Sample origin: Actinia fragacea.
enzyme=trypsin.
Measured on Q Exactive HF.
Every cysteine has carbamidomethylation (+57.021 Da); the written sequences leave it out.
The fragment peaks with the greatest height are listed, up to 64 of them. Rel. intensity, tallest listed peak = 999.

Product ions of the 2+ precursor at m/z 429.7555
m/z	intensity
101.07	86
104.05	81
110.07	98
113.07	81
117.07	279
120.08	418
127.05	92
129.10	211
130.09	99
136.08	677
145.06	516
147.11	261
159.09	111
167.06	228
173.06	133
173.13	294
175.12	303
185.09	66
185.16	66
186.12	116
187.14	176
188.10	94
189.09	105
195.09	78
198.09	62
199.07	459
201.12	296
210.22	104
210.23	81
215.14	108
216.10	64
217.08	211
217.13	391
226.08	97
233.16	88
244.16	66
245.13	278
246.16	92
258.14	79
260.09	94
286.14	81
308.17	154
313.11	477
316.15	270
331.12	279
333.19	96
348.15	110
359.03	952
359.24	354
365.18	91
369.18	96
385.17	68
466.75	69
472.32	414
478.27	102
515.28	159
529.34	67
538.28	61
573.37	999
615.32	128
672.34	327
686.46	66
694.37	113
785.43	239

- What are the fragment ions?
  a2 (145.06), b2 (173.06), y1 (175.12), y2 (246.16), a3 (258.14), b3 (286.14), y3 (359.24), b4-H2O (369.18), y4 (472.32), y5 (573.37), y6 (686.46)

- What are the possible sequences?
    DGLTLLAR	99%

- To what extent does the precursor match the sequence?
  The theoretical m/z is 429.7558, which gives an error of -0.7 ppm.